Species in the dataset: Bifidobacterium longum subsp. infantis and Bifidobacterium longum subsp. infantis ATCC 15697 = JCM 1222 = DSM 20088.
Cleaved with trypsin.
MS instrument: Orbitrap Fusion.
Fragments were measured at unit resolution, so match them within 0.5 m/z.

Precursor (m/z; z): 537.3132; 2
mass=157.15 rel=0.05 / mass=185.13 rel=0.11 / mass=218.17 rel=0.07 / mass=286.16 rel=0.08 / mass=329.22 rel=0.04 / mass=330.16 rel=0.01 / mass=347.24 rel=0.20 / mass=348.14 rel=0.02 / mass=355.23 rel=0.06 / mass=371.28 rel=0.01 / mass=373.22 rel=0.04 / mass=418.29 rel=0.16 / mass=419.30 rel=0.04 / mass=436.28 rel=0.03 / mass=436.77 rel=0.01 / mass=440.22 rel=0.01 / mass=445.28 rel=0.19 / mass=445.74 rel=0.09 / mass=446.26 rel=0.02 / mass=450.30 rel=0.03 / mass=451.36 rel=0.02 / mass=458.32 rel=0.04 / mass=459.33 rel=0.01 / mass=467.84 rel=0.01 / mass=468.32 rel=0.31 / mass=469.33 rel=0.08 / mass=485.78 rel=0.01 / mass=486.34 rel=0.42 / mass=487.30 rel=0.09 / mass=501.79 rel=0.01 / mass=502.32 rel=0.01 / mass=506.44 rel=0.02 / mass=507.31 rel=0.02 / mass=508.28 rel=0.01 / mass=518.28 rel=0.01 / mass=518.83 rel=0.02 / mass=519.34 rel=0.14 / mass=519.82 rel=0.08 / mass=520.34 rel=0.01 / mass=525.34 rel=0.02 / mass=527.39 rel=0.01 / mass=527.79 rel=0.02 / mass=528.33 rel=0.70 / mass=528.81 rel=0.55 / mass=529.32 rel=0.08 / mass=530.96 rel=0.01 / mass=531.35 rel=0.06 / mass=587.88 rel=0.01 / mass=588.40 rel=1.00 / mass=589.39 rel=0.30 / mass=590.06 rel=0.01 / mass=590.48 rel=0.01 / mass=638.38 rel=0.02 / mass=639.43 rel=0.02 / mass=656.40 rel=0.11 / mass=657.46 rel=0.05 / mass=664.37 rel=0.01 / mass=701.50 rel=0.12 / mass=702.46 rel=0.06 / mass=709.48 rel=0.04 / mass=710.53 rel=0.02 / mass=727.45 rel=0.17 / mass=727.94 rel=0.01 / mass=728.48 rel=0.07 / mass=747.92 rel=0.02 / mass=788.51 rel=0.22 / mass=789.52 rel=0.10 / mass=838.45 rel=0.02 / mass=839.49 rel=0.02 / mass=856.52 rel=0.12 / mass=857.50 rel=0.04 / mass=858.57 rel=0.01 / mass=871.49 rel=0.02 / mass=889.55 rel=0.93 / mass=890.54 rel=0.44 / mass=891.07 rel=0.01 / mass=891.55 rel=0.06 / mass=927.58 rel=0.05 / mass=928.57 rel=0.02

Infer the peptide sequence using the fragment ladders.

With a charge of 2+, the precursor at m/z 537.3132 amounts to 1072.612 Da as a neutral molecule.

Beginning at water plus a proton (19.018), read the y ions from the C-terminus:
y2 218.17: +199.15 = perhaps A + K/Q (order unknown)
y3 347.24: +129.07 = E
y4 418.29: +71.05 = A
y5 531.35: +113.06 = L/I
y6 588.40: +57.05 = G
y7 701.50: +113.10 = L/I
y8 788.51: +87.01 = S
y9 889.55: +101.04 = T
How far from the last y ion to MH+? 184.07 = perhaps A + L/I, or P + S (order unknown)

b ions, from the N-terminus, starting at a proton (1.007):
b2 185.13: +184.12 = perhaps A + L/I, or P + S (order unknown)
b3 286.16: +101.03 = T
b4 373.22: +87.06 = S
b5 486.34: +113.12 = L/I
b7 656.40: +170.06 = perhaps A + V, or G + L/I (order unknown)
b8 727.45: +71.05 = A
b9 856.52: +129.07 = E
b10 927.58: +71.06 = A
(MH+ - H2O) less the final b ion: 128.03 = K/Q

That gives <184.12>TSLGLAEA(K/Q); these steps do not settle the rest. L = Leu or Ile.

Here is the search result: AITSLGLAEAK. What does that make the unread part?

184.12 Da is AI, whose residues add up to 184.121.
Whole peptide: calculated 1072.613 Da, measured 1072.612.

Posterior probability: 0.99
Identified fragments: y6+ = 588.40, y9+ = 889.55, p-H2O++ = 528.33, y9+ isotope = 890.54, b5+ = 486.34, b5-H2O+ = 468.32, y6+ isotope = 589.39, y8+ = 788.51, y3+ = 347.24, y9++ = 445.28, b8+ = 727.45, y4+ = 418.29, y7+ = 701.50, b9+ = 856.52, b2+ = 185.13, b7+ = 656.40, y8+ isotope = 789.52, b5+ isotope = 487.30, b3+ = 286.16, y2+ = 218.17, b4-H2O+ = 355.23, y5+ = 531.35, y7+ isotope = 702.46, b10+ = 927.58, a2+ = 157.15, b7+ isotope = 657.46, y3-H2O+ = 329.22, b8-H2O+ = 709.48, a5+ = 458.32, b9+ isotope = 857.50, b4+ = 373.22, y4+ isotope = 419.30, b10+ isotope = 928.57, b7-H2O+ = 638.38, b6-H2O+ = 525.34, b9-H2O+ = 838.45, b8-H2O+ isotope = 710.53